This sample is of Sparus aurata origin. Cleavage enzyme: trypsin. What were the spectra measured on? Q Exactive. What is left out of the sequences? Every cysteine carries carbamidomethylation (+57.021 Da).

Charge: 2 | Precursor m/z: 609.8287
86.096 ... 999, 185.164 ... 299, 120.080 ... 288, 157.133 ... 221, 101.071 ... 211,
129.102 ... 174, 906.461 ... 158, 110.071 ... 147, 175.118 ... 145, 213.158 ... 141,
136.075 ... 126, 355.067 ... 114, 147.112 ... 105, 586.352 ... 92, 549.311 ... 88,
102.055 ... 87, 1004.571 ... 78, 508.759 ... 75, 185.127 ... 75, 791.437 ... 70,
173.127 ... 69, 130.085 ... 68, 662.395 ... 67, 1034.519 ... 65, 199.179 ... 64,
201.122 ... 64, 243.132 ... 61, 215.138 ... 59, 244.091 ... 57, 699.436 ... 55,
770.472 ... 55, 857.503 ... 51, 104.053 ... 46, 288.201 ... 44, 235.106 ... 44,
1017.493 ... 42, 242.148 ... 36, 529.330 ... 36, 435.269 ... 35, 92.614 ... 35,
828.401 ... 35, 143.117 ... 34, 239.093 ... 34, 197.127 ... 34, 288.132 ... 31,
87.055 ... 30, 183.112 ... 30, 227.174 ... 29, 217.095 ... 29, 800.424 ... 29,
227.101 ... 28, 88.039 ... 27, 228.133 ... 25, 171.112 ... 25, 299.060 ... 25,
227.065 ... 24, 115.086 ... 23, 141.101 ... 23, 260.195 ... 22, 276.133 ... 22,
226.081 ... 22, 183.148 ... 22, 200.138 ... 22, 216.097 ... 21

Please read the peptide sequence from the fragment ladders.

The precursor's neutral mass is 1217.643 Da, given m/z 609.8287 and charge 2+.

y ions in order from the C-terminus, measured from water plus a proton (19.018):
y1 175.118: +156.100 = R
y2 288.201: +113.083 = L/I
y3 435.269: +147.068 = F
y4 549.311: +114.042 = N
y5 662.395: +113.084 = L/I
y6 791.437: +129.042 = E
y7 906.461: +115.024 = D
y8 1034.519: +128.058 = Q
Intact peptide (MH+) less the final y ion: 184.13 = a gap that may be A + L/I (this step gives no order)

Reading, N- to C-terminus: (184.13 Da)QDELNFLR (unresolved stretches are given as masses). Each L may be isoleucine.

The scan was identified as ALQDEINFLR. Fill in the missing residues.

184.13: AL, 184.121 by calculation
Whole peptide: calculated 1217.640 Da, measured 1217.643.

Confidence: almost certain, 99%
Fragment annotation:
86.096 → L/I immonium
87.055 → N immonium
88.039 → D immonium
101.071 → Q immonium
102.055 → E immonium
120.080 → F immonium
157.133 → a2
175.118 → y1
185.127 → b2
200.138 → internal IN-CO
215.138 → internal EI-CO
216.097 → internal QD-CO
228.133 → internal IN
242.148 → internal LQ
243.132 → internal EI
244.091 → internal QD
288.201 → y2
435.269 → y3
508.759 → y8-H2O^2
549.311 → y4
662.395 → y5
791.437 → y6
906.461 → y7
1017.493 → y8-NH3
1034.519 → y8